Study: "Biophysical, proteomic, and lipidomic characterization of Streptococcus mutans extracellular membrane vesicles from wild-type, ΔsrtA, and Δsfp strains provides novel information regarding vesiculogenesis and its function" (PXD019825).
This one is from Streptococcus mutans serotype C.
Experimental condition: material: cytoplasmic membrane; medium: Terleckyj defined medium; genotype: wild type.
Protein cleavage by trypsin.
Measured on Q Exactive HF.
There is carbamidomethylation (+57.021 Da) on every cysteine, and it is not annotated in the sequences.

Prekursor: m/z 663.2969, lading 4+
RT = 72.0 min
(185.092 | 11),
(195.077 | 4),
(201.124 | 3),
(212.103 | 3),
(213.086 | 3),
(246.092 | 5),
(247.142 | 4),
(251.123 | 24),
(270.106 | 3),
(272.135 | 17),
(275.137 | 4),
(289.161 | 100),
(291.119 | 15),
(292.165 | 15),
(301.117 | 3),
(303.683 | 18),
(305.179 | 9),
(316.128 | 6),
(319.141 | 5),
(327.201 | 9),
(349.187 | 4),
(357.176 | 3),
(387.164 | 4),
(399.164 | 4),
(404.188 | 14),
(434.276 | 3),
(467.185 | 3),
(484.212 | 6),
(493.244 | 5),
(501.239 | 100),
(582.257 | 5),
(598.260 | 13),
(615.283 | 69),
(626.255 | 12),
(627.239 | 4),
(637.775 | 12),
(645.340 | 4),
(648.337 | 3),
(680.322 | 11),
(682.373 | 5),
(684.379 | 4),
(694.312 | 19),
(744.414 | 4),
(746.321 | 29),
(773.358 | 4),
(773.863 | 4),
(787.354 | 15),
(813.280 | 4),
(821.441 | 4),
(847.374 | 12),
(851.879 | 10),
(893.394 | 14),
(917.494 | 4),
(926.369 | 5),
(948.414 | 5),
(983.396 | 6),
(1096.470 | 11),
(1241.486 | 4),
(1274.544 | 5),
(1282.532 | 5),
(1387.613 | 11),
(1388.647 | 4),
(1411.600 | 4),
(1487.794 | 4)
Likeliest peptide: YKGLGEMDDHQLWETTMNPDNR, probability 99%
PTMs: none
Calculated monoisotopic mass: 2649.1588 Da
Backbone bonds with an ion: 13 of 21
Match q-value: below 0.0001
Source protein: DNA gyrase subunit B (gyrB, A0AAX1K3A2)
Position in protein: 586-607
Precursor neutral mass: 2649.158 Da
Order not shown by the fragments: Y1-K2, L4-E6, M7-Q11, N21-R22
Assigned peaks:
mz,ion
185.092,int PD-CO
212.103,int NP
213.086,int PD
251.123,y4 2+
272.135,y2-NH3
275.137,b2-NH3
289.161,y2
292.165,b2
316.128,int WE
349.187,b3
357.176,int GLGE
387.164,y3-NH3
404.188,y3
484.212,y4-NH3
501.239,y4
598.260,y5-NH3
615.283,y5
637.775,b11 2+
648.337,b6
694.312,b12 2+
746.321,y6
787.354,b13 2+
847.374,y7
851.879,b14 2+
893.394,b15-H2O 2+
948.414,y8
1274.544,b11
1387.613,b12